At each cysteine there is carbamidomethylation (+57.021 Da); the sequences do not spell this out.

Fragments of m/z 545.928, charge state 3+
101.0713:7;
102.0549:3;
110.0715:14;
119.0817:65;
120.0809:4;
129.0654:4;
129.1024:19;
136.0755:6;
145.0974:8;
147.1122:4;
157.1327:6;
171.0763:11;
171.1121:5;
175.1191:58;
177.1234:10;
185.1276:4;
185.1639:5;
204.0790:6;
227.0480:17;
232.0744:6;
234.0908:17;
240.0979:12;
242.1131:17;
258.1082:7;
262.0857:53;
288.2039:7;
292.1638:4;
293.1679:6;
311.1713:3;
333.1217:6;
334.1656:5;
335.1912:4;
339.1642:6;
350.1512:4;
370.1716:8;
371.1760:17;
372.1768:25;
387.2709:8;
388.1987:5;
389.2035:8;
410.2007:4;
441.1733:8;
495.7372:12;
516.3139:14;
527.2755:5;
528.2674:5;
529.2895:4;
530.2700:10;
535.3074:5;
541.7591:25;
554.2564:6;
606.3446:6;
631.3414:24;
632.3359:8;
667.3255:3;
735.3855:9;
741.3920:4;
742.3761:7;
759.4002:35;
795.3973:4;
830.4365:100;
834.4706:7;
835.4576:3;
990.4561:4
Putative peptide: STDHIPGGGFHGSNPR (low, 55%)
Measured neutral mass: 1634.762 Da
Ion assignments: 110.0715 = immonium H | 120.0809 = immonium F | 171.0763 = b2-H2O | 175.1191 = y1 | 334.1656 = y6++ | 441.1733 = b4 | 530.2700 = y5 | 541.7591 = y11++ | 554.2564 = b5 | 667.3255 = y6

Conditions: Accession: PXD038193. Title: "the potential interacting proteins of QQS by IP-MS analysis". This one is from Arabidopsis thaliana. Recorded for this sample: material: anthers; time: flower stage 12-15; genotype: wild type; extract: anti-FLAG immunoprecipitation. The protein sample was treated with trypsin for digestion. Data were collected with HCD fragmentation on LTQ.